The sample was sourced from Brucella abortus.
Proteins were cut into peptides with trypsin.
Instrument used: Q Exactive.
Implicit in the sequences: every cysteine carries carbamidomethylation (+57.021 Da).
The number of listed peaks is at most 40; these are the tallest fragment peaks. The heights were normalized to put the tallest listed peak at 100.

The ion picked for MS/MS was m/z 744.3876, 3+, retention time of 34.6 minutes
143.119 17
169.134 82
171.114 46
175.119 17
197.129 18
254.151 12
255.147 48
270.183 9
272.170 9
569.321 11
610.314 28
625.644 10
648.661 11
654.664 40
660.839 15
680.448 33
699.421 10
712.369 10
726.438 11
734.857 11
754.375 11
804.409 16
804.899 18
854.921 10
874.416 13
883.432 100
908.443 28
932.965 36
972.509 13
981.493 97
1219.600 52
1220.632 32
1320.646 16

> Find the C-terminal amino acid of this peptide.
The residue is arginine (R).

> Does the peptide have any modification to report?
Negative.

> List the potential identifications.
GLVPVGTTGETPTLSHDEHKR
Estimated confidence: 99%

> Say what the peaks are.
143.119	a2
169.134	int. VP-CO
171.114	b2
175.119	y1
197.129	int. VP
254.151	int. PVG
270.183	b3
569.321	y4
610.314	y10^2
654.664	y18^3
660.839	y11^2
854.921	y15^2
874.416	y16-H2O^2
883.432	y16^2
908.443	y7
932.965	y17^2
981.493	y18^2